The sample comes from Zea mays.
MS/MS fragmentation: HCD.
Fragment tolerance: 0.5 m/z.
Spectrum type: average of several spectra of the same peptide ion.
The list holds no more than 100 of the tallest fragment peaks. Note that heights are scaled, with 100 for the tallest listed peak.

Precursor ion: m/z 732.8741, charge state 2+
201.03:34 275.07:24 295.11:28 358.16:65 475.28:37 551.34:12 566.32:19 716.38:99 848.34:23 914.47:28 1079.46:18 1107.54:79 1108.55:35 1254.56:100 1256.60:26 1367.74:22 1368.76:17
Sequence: PLFFLDYYATSK
Estimated probability: 0.90
PTMs: none | Theoretical neutral mass: 1463.7337 Da | Bond coverage: 3 of 11 | Order taken from the database: F4-K12
Peak identities:
1107.54 → y9
1254.56 → y10
1367.74 → y11
358.16 → b3
551.34 → y5-H2O
1108.55 → y9 isotope
1368.76 → y11 isotope